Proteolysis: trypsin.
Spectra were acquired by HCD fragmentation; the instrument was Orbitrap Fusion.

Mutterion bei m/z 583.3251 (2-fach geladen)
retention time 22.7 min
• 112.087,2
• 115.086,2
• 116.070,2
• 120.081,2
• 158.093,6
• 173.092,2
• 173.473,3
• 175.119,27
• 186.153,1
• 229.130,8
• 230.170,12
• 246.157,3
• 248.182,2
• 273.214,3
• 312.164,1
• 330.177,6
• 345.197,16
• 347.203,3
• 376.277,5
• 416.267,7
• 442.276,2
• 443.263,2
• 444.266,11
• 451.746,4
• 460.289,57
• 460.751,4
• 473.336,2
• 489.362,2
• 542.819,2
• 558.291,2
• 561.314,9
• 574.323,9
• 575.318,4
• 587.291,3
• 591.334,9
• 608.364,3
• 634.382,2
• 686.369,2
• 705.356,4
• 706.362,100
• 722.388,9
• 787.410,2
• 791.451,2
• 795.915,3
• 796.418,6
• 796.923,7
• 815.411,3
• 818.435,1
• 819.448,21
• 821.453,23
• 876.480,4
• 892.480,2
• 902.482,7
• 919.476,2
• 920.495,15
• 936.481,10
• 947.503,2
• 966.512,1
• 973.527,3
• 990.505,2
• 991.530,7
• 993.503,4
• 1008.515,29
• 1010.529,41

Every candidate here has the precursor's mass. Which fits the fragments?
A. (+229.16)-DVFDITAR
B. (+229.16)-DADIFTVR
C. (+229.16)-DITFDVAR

(+229.16)-DVFDITAR, listed as A.

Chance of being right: 99%
Interpreted peaks: Imm-R-NH3 = 112.087, Imm-F = 120.081, y1-NH3 = 158.093, int. TA = 173.092, y1 = 175.119, y2-NH3 = 229.130, cleaved tag = 230.170, y2 = 246.157, y3-NH3 = 330.177, b1 = 345.197, y3 = 347.203, a2 = 416.267, y4-H2O = 442.276, y4-NH3 = 443.263, b2 = 444.266, y4 = 460.289, y5-NH3 = 558.291, parent-H2O++ = 574.323, y5 = 575.318, b3 = 591.334, y6-NH3 = 705.356, b4 = 706.362, y6 = 722.388, a5 = 791.451, b5 = 819.448, y7 = 821.453, b6-H2O = 902.482, b6 = 920.495, b7-H2O = 973.527, b7 = 991.530